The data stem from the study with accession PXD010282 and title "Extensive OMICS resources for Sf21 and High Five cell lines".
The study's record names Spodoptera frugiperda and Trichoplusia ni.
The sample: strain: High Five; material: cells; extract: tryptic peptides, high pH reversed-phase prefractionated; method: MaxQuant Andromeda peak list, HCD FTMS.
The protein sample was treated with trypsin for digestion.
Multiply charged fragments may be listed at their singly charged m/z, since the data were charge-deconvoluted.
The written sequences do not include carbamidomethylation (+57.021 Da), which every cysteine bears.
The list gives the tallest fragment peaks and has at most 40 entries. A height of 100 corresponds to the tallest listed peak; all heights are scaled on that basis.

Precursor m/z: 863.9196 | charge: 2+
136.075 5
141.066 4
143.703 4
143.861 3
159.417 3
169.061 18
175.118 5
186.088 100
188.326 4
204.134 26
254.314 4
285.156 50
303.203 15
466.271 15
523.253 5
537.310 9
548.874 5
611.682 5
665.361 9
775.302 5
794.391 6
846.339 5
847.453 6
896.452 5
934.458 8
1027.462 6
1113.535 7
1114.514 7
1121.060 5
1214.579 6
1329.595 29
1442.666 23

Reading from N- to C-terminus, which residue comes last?
The residue is lysine (K).

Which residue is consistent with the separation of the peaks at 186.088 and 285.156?
The gap equals 99.068 and corresponds to valine (V), which has a residue mass of 99.068.

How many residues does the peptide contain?
Number of residues: 17.

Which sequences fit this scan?
GQVIDTSMTEGAAYVGK (confident, 99%)

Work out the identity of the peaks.
204.134: y(2) +GK
303.203: y(3) +V
466.271: y(4) +Y
537.310: y(5) +A
665.361: y(7) +GA
794.391: y(8) +E
1113.535: y(11) +SMT
1214.579: y(12) +T
1329.595: y(13) +D
1442.666: y(14) +I
186.088: b(2) +GQ
285.156: b(3) +V
169.061: b(2)-17
136.075: immonium Y

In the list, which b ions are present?
b2 and b3.

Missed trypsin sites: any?
No.

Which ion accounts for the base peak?
Ion: b(2). m/z: 186.088. Corresponds to the first 2 residues (GQ), charge 1+.

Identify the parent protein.
Alpha-methylacyl-CoA racemase (LOC113493293, A0A7E5VFB5, Trichoplusia ni), residues 176 to 192.